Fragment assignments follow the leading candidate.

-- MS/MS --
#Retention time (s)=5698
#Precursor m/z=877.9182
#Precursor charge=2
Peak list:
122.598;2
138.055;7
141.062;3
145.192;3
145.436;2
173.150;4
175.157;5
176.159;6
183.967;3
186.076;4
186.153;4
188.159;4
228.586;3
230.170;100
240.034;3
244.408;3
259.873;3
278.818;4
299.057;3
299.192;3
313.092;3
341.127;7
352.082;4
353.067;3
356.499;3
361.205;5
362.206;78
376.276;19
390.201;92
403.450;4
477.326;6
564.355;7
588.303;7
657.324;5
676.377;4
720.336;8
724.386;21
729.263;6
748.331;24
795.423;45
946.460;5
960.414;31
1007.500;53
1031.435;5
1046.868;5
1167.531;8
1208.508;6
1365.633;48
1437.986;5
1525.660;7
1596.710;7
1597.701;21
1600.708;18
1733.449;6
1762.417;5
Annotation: 230.170 tag ion, 362.206 a1, 376.276 y1, 390.201 b1, 477.326 y2, 564.355 y3, 588.303 b3, 720.336 a4, 724.386 y4, 748.331 b4, 795.423 y5, 960.414 b6, 1007.500 y7, 1167.531 y8, 1365.633 y10
What it could be:
- (tmt)-C(cam)PTC(cam)PDAC(cam)STK(tmt) (very high)
Intensity explained: 73%; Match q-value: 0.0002; Protein's organism: Homo sapiens; Neutral mass: 1753.822 Da; Order not fixed by the main ion series: P2-T3, P5-D6

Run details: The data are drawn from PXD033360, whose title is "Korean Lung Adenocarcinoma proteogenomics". The sample was prepared from Homo sapiens. Conditions of this sample: material: lung tissue; clinical group: never-smoker lung adenocarcinoma without EGFR or ALK alteration; extract: tryptic peptides, high-pH reversed-phase fraction, global proteome; fraction: 9. The digestion used trypsin. Instrument used: Q Exactive. Fragmentation used: HCD.